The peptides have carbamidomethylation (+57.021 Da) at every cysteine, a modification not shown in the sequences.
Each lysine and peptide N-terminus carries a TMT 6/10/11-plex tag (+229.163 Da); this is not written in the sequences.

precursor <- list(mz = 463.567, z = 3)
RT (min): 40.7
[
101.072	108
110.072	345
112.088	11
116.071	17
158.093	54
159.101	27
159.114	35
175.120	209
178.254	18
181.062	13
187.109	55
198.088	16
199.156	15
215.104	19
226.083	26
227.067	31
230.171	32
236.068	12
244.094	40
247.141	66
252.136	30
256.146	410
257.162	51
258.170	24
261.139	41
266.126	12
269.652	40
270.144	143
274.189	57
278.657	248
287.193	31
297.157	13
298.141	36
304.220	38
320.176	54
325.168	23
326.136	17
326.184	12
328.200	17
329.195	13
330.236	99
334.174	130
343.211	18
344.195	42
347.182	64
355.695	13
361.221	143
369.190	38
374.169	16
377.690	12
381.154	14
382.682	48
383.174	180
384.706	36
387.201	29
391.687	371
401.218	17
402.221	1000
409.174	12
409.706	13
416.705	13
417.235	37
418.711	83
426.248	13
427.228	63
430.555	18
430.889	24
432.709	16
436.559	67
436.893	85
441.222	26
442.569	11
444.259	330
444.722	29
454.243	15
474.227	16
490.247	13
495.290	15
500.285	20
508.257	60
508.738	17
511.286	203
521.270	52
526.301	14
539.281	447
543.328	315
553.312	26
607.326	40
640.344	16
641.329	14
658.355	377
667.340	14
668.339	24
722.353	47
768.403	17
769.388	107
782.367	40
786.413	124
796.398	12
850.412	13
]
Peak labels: immonium Q (101.072), immonium H (110.072), immonium R-NH3 (112.088), y1-NH3 (158.093), int SV-CO (159.114), y1 (175.120), int SV (187.109), int DV (215.104), cleaved tag (230.171), int QD (244.094), y2-NH3 (257.162), b3-H2O²⁺ (261.139), int HQ (266.126), b3²⁺ (270.144), y2 (274.189), b1 (287.193), b4-H2O²⁺ (325.168), b4²⁺ (334.174), y3-H2O (343.211), y3-NH3 (344.195), y3 (361.221), int DHQ (381.154), b5-H2O²⁺ (382.682), b5-NH3²⁺ (383.174), b5²⁺ (391.687), b2 (402.221), y7-H2O²⁺ (416.705), b6-NH3²⁺ (432.709), b6²⁺ (441.222), y4-CH4SO (444.259), y4-H2O (490.247), y4 (508.257), a3 (511.286), b3-H2O (521.270), b3 (539.281), y5-CH4SO (543.328), y5 (607.326), y6-CH4SO (658.355), b4 (667.340), y6 (722.353), b5 (782.367), y7-CH4SO (786.413), y7 (850.412)
Call: GDHQDVM(ox)SVR [very strong]
Mods: oxidation on M7
Calculated monoisotopic mass: 1387.6717 Da
Intensity explained: 70%
Species: Desulfitobacterium hafniense
Specificity: one end was not made by the enzyme

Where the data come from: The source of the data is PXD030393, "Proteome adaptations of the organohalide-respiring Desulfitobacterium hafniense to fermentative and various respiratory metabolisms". Organism: Desulfitobacterium hafniense DCB-2. The sample was digested using trypsin. Setup: Orbitrap Fusion Lumos, HCD.